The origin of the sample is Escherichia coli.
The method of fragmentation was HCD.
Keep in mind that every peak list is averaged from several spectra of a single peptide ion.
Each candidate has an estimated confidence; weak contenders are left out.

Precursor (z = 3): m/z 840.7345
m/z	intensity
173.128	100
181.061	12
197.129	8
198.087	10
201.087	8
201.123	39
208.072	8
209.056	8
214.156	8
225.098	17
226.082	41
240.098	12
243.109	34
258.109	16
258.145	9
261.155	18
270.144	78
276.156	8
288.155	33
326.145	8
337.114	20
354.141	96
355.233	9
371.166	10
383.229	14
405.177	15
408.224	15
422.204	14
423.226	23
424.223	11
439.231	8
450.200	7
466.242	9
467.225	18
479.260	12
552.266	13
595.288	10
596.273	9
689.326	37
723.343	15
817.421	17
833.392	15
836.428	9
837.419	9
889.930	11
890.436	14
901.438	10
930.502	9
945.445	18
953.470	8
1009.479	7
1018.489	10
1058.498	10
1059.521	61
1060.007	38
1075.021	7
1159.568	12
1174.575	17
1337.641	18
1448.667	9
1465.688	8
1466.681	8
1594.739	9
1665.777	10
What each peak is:
y2: 276.16
y3: 423.23
y4: 552.27
y5: 689.33
y6: 817.42
y7: 930.50
y9: 1174.58
y10: 1337.64
y11: 1465.69
y12: 1594.74
y13: 1665.78
y13(2+): 833.39
y14(2+): 889.93
y16(2+): 1018.49
y17(2+): 1075.02
y2-18: 258.15
y11-17: 1448.67
y15-17(2+): 945.45
y16-18(2+): 1009.48
b2-18: 226.08
b3-18: 354.14
b4-18: 467.23
b5-18: 596.27
b7-18: 837.42
int. AE: 201.09
int. EQ-18: 240.10
int. EQ: 258.11
y3 M+1: 424.22
y14(2+) M+1: 890.44
y11 M+1: 1466.68
Sequence: QN(+0.98)QLEQLAEQYDELKHEFEK (confidence 0.85); alternatively QNQLEQ(+0.98)LAEQYDELKHEFEK (confidence 0.10)
Mods: deamidation on N2; Elemental formula: C110H166N28O40; Share of listed intensity explained: 42%; Cleavages seen: 14 of 19; Protein: DNA-directed RNA polymerase subunit beta (rpoB, P0A8V2); Location: 1008-1027; Species: Escherichia coli